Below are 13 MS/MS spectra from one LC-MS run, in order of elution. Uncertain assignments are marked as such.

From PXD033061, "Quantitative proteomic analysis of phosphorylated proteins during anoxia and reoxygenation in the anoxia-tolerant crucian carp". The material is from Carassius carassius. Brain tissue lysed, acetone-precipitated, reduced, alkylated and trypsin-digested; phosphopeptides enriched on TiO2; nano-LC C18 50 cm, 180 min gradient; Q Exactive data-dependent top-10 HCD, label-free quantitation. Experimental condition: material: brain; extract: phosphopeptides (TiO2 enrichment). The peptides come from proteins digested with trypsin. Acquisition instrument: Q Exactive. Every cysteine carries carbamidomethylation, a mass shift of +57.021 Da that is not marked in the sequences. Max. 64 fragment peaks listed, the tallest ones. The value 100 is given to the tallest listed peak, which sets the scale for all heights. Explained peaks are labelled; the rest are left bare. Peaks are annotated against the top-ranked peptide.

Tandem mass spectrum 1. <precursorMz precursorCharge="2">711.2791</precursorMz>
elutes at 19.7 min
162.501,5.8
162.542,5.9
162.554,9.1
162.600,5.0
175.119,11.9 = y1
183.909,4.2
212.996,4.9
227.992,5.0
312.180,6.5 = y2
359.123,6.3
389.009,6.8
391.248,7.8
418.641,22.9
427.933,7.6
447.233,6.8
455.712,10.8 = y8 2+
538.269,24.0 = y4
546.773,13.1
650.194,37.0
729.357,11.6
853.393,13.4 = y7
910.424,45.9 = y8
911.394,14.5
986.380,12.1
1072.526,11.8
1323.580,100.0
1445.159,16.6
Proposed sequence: GGS[+79.9663]TEGPMSPEHR
How sure: 0.70
Runners-up: GGST[+79.9663]EGPMSPEHR (prob. 0.20)

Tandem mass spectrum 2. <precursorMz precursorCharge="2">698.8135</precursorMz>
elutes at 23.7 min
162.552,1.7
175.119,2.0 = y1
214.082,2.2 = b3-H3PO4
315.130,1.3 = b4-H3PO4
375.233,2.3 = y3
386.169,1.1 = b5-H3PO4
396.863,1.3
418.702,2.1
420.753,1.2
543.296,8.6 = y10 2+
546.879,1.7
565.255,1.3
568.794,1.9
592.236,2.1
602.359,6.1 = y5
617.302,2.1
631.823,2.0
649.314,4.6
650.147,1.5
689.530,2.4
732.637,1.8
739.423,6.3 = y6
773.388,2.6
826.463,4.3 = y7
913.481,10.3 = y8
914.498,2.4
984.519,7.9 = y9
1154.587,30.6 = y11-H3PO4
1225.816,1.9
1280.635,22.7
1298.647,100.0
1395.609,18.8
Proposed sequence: SGS[+79.9663]TASSHNISLR
How sure: 0.60
Runners-up: S[+79.9663]GSTASSHNISLR (prob. 0.30); SGST[+79.9663]ASSHNISLR (prob. 0.05)

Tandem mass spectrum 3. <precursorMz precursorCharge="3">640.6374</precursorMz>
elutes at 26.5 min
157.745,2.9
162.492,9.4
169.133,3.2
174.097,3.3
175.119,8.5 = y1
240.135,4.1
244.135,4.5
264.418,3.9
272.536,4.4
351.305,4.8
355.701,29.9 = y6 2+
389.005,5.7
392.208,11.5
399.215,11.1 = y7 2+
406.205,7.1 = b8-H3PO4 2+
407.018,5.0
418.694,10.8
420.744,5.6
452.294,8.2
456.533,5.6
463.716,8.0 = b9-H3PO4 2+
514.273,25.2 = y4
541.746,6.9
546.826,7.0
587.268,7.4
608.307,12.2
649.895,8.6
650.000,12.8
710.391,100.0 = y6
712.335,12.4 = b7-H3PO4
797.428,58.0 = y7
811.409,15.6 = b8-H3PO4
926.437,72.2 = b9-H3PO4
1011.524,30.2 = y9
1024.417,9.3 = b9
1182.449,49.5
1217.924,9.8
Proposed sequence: ERATANS[+79.9663]VDVSPVTTHR
How sure: 0.55
Runners-up: ERAT[+79.9663]ANSVDVSPVTTHR (prob. 0.30)

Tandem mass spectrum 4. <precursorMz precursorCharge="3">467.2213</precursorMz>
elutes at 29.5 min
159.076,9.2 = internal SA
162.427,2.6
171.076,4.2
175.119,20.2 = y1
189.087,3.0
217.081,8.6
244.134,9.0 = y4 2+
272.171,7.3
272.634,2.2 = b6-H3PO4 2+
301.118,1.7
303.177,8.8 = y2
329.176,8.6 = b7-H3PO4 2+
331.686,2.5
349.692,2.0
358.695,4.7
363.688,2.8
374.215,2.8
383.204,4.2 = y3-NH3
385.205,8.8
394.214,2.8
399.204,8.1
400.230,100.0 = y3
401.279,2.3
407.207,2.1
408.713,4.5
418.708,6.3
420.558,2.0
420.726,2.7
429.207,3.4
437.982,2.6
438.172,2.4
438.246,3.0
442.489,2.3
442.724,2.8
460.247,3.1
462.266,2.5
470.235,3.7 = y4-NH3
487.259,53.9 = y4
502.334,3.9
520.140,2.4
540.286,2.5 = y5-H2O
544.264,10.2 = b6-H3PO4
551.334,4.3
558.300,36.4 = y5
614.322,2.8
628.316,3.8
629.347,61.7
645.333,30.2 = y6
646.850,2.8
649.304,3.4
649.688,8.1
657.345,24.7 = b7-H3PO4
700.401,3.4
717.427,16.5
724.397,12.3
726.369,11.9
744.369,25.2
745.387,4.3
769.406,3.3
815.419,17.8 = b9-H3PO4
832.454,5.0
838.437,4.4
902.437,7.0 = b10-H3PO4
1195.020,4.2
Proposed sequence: GS[+79.9663]FRGGLSASPQR
How sure: 0.99

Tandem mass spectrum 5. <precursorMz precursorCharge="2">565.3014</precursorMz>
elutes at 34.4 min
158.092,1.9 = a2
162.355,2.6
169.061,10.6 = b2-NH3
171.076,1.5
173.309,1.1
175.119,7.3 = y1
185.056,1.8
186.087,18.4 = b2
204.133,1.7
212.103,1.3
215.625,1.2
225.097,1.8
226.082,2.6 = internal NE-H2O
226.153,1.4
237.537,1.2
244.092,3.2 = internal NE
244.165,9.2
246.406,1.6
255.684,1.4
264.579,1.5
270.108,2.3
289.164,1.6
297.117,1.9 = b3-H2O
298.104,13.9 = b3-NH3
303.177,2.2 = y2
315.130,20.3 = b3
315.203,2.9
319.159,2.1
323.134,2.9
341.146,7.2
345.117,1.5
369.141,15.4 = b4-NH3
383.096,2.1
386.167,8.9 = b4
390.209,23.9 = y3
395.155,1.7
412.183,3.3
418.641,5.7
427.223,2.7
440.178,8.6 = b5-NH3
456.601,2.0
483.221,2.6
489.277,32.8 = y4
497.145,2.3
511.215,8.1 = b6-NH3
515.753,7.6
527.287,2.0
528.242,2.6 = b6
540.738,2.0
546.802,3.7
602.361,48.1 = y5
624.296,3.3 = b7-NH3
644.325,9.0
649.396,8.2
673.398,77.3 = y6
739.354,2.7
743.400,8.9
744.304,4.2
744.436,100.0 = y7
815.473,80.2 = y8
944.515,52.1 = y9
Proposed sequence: ANEAAALVSQR
How sure: 0.98

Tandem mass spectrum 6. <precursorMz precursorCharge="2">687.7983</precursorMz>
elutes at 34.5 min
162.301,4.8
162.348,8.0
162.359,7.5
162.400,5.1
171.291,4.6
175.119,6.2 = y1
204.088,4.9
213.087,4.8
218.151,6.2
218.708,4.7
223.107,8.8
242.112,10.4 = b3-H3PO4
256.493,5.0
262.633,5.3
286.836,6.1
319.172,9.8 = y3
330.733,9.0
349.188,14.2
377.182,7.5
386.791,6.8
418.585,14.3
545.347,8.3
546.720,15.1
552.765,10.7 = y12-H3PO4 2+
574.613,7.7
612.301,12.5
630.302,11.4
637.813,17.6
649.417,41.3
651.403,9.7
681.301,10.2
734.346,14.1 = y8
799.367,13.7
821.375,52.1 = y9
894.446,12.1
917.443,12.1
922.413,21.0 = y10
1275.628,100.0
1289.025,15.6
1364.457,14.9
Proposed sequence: TAS[+79.9663]LTSGGSVDGSR
How sure: 0.80
Runners-up: T[+79.9663]ASLTSGGSVDGSR (prob. 0.15)

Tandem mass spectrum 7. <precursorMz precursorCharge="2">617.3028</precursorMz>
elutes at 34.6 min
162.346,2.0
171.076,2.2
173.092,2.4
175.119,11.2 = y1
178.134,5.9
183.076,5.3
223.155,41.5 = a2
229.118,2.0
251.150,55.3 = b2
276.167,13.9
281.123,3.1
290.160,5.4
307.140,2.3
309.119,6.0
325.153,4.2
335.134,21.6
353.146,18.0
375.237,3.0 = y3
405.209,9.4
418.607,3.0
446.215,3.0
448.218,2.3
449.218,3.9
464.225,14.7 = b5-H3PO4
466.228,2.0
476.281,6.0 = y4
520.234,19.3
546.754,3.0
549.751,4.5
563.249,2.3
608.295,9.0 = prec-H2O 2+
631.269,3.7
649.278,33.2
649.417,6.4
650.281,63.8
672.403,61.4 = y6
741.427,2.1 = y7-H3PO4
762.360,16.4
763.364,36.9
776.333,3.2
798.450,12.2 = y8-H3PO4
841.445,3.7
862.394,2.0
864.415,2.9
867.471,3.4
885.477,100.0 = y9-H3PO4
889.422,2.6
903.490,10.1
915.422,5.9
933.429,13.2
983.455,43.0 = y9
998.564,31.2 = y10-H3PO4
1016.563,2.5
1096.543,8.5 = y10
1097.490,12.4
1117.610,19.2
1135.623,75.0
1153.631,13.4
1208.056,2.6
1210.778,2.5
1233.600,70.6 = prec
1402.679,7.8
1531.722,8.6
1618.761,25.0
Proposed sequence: HLSGS[+79.9663]PVTSLR
How sure: 0.99

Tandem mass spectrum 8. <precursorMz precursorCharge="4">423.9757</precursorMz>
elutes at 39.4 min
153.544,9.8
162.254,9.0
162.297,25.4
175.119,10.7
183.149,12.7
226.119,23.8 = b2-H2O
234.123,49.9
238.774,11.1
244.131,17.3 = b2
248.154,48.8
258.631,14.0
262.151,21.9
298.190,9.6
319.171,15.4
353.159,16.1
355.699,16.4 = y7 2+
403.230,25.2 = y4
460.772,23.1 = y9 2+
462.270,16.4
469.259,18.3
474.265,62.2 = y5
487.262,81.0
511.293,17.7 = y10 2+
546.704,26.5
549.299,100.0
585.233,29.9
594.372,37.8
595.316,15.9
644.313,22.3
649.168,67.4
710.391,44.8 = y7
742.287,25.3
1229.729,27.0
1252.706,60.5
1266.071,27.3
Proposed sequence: DKNWQTPLHVAAANK
How sure: 0.90

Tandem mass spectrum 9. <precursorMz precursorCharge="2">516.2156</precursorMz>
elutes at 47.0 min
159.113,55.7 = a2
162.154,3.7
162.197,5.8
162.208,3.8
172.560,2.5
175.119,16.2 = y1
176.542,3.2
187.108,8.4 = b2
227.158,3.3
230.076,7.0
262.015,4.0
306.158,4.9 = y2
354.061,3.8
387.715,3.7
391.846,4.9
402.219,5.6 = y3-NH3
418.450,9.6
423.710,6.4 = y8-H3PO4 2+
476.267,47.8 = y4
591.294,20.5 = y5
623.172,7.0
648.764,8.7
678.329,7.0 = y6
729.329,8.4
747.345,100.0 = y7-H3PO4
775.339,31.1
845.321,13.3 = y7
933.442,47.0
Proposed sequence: SVS[+79.9663]SDGLMR
How sure: 0.98

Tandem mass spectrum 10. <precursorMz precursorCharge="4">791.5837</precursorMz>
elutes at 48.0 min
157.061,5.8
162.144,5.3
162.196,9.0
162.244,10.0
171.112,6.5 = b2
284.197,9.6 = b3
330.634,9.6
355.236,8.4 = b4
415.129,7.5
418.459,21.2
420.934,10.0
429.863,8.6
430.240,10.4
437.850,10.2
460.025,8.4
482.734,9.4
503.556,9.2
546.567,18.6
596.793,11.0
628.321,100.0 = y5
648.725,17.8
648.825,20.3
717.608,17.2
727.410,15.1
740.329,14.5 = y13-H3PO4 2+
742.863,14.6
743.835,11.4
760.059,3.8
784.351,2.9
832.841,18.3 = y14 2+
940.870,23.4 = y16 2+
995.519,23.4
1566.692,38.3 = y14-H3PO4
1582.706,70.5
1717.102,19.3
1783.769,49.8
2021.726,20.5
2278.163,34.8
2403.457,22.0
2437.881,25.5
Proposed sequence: LGLAVM[+15.9949]HGEAQCSESDMADGRHS[+79.9663]PPCVR
How sure: 0.85
Runners-up: LGLAVM[+15.9949]HGEAQCSES[+79.9663]DMADGRHSPPCVR (prob. 0.05)

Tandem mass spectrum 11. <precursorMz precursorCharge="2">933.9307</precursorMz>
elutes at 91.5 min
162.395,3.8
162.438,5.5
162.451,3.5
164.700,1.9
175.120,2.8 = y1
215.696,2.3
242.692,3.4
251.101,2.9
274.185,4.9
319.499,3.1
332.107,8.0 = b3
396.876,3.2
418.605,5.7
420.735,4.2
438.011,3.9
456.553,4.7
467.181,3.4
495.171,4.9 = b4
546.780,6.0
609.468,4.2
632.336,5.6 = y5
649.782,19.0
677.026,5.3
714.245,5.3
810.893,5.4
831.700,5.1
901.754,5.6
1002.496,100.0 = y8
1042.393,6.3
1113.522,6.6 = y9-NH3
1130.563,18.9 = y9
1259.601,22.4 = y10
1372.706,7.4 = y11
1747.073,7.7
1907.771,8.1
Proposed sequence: TDDYLEQPCLETINR
How sure: 0.99

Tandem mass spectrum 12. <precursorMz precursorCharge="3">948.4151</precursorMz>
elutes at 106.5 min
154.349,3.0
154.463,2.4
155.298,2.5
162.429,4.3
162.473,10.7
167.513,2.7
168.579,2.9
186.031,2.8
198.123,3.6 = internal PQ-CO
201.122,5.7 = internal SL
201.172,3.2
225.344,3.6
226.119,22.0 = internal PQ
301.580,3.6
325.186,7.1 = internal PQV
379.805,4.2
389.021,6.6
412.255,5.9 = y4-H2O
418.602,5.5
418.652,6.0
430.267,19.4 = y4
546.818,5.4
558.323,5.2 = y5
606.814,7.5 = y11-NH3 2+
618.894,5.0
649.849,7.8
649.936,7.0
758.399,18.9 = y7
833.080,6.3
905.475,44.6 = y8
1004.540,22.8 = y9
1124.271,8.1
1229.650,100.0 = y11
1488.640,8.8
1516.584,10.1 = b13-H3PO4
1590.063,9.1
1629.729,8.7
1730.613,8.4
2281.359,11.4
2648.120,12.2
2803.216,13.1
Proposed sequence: S[+79.9663]TFSLHEEEEDTEPQVFAEQPSVK
How sure: 0.35
Runners-up: STFS[+79.9663]LHEEEEDTEPQVFAEQPSVK (prob. 0.30); ST[+79.9663]FSLHEEEEDTEPQVFAEQPSVK (prob. 0.15); STFSLHEEEEDT[+79.9663]EPQVFAEQPSVK (prob. 0.10)

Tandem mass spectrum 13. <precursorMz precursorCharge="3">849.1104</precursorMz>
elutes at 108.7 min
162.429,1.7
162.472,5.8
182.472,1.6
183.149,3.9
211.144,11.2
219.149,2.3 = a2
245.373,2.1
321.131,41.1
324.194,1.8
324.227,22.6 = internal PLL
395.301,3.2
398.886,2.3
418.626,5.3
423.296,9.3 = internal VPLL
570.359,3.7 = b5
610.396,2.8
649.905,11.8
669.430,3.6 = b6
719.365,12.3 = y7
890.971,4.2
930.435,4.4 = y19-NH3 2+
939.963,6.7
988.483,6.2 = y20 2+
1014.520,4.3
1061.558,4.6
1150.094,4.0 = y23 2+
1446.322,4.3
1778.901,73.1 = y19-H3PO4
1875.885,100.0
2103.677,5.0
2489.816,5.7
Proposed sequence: FVPLLVPAGSAPTVRPGS[+79.9663]PSTSTAR
How sure: 0.50
Runners-up: FVPLLVPAGS[+79.9663]APTVRPGSPSTSTAR (prob. 0.05)